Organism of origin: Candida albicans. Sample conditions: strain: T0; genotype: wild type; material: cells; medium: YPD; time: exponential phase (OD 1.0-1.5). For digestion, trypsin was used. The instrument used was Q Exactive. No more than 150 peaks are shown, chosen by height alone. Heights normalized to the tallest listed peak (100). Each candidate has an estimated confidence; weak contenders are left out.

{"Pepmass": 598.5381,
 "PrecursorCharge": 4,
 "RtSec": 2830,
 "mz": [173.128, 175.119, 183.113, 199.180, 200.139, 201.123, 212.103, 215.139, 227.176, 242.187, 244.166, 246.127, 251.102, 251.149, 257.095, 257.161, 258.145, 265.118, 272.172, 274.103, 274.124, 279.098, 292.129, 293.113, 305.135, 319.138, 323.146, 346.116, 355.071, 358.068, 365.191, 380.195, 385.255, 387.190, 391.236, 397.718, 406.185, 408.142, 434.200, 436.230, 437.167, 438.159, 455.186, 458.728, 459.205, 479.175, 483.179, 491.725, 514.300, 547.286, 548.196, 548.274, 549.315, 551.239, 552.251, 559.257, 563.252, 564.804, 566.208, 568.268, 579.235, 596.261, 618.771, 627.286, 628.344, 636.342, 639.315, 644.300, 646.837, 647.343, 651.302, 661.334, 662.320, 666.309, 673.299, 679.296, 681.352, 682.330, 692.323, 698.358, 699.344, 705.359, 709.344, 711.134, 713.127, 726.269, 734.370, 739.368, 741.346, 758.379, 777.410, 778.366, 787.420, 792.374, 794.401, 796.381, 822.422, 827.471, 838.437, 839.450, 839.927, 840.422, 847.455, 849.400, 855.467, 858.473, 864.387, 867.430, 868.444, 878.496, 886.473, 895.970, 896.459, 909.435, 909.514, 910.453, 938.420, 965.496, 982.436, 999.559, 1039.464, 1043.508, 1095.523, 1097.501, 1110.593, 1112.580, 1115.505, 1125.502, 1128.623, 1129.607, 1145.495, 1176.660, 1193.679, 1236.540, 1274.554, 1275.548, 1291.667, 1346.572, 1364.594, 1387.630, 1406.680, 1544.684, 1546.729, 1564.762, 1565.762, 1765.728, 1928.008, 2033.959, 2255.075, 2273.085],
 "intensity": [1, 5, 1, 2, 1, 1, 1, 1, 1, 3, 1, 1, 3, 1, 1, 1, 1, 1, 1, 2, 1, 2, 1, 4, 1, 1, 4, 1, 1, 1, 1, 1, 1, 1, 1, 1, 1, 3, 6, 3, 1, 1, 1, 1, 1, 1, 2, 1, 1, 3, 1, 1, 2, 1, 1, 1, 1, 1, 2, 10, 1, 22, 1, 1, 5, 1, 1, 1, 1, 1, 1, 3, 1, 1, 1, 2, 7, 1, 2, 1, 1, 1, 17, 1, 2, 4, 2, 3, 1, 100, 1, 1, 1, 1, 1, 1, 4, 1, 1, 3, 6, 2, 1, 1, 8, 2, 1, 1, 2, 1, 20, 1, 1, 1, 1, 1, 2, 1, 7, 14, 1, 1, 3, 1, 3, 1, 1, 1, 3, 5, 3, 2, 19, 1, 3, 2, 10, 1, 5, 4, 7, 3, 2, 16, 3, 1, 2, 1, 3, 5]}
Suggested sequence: LEKFESLYQQSEDKFDEQK 90%
Modifications: none; Error: -1.9 ppm; Explained intensity: 5%; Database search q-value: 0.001; Protein match: Protein-lysine N-methyltransferase EFM5 (EFM5, Q5A653); Residues: 30-48; Organism: Candida albicans; Observed mass: 2390.123 Da
Identified fragments: 1364.594 = y11-NH3+ | 1544.684 = y12+ | 734.370 = b6+ | 909.435 = y7+ | 647.343 = b5+ | 215.139 = a2+ | 618.771 = y10-NH3++ | 258.145 = y2-NH3+ | 847.455 = b7+ | 794.401 = y6+ | 1125.502 = y9+ | 563.252 = y9++ | 1236.540 = y10-NH3+ | 864.387 = y14-NH3++ | 387.190 = y3-NH3+ | 627.286 = y10++ | 257.161 = y2-H2O+ | 666.309 = y5+
Likely co-fragmented peptide: IC[Carbamidomethyl]ANHLISADYELKPNIGSDR [z=4] - 175.119 = y1+ | 274.124 = b2+ | 434.200 = y4+ | 459.205 = b4+ | 547.286 = y5+ | 596.261 = b5+ | 709.344 = b6+ | 758.379 = y7+ | 822.422 = b7+ | 886.473 = y8+ | 999.559 = y9+ | 1095.523 = b10+ | 1291.667 = y11+ | 1387.630 = b12+ | 1406.680 = y12+ | 1564.762 = y14+ | 2273.085 = y20+